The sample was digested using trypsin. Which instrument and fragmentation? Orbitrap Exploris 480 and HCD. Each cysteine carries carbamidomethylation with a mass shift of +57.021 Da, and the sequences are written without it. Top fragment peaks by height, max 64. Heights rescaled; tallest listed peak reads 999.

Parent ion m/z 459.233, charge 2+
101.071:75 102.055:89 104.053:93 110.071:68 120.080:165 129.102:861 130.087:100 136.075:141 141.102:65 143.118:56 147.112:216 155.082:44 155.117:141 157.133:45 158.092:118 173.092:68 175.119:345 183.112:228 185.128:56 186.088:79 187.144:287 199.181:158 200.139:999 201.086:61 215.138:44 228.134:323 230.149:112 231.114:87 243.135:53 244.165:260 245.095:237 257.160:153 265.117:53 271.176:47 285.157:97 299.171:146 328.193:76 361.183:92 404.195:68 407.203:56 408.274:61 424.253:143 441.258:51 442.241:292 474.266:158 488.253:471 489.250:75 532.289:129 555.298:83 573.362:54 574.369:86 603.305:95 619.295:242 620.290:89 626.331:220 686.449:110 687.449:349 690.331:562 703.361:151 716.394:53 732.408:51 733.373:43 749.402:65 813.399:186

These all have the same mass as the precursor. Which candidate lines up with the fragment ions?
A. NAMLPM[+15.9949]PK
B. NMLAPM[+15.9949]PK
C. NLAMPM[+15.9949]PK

Choice C (NLAMPM[+15.9949]PK).

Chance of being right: 0.99
Peak annotations:
mz,ion
147.112,y(1)
244.165,y(2)
488.253,y(4)
619.295,y(5)
690.331,y(6)
228.134,b(2)
299.171,b(3)
129.102,y(1)-H2O
130.087,y(1)-NH3
424.253,y(4)-CH4SO
555.298,y(5)-CH4SO
626.331,y(6)-CH4SO
200.139,a(2)
271.176,a(3)
104.053,immonium M